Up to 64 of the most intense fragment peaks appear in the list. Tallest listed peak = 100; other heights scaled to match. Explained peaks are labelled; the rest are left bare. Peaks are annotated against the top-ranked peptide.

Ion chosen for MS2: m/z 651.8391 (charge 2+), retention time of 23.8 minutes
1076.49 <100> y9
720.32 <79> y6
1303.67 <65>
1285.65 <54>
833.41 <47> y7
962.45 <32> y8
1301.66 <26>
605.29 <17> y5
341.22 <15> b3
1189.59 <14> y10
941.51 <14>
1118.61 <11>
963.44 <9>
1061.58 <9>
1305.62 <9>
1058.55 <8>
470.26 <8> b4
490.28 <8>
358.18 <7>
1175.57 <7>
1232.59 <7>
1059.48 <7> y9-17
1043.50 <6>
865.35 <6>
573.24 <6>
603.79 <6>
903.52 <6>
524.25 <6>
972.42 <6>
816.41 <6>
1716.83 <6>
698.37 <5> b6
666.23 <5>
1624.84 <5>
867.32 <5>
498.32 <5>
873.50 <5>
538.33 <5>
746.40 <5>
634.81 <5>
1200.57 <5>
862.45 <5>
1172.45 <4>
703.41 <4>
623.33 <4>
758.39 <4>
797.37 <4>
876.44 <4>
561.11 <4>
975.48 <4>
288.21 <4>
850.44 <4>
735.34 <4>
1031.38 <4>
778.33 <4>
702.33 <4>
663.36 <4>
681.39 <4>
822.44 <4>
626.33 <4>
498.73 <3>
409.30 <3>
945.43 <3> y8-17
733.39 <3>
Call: LLNEIDDDVTR, 90%
Formula: C54H91N15O22
Error: +13.3 ppm
Intensity explained: 44%
Backbone bonds with an ion: 6 of 10
Neutral mass: 1301.664 Da
Order taken from the database: D7-R11

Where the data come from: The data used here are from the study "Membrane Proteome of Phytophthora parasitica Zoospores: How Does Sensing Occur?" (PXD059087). Sample organism: Phytophthora nicotianae. Sample details: material: zoospore flagella membrane fraction; time: zoospore stage; medium: V8 liquid medium, then 2% water agar for 7 days, zoospores released in water; extract: membrane-enriched (Mem-PER), SDS-PAGE gel band in-gel tryptic digest. The digestion used trypsin. Source instrument: timsTOF Pro.